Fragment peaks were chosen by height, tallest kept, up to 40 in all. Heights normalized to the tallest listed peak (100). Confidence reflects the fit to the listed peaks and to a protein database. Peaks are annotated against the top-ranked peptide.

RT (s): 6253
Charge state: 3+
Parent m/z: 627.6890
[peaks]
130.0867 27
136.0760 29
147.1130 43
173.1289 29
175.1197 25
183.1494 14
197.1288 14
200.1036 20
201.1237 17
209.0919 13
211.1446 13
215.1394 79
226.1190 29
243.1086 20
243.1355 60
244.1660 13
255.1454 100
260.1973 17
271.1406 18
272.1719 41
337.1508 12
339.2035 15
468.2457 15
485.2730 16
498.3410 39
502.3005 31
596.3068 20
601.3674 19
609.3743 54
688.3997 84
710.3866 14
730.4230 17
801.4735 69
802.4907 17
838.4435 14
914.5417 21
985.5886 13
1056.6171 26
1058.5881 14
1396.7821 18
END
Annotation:
y1	147.1130
y2	260.1973
y4	502.3005
y5	601.3674
y6	688.3997
y9	1058.5881
y12	1396.7821
b2	243.1355
b4	485.2730
y1-NH3	130.0867
b4-NH3	468.2457
b6-H2O²⁺	339.2035
a2	215.1394
int LS-CO	173.1289
int PL-CO	183.1494
int LS	201.1237
int PL	211.1446
int NQ	243.1086
int PLQEQ	596.3068
Ranking:
#1 IENKPLQEQLSVNQIK (prob. 0.99)
Mods: none
Molecular formula: C82H141N23O27
Theoretical neutral mass: 1880.0367 Da
Precursor mass error: +4.5 ppm
Intensity explained: 48%
Bonds covered: 8 of 15
Protein's organism: Homo sapiens
Measured neutral mass: 1880.045 Da
Residues the ladder does not order: I1-E2, N3-K4, P5-Q7, E8-L10, N13-Q14

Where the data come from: Material from Homo sapiens was analysed. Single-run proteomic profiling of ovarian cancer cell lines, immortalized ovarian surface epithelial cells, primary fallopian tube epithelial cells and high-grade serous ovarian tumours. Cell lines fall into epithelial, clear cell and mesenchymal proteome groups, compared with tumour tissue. Experimental condition: material: cell line; strain: HEYA8. The proteins underwent trypsin digestion. Ion dissociation was performed by HCD.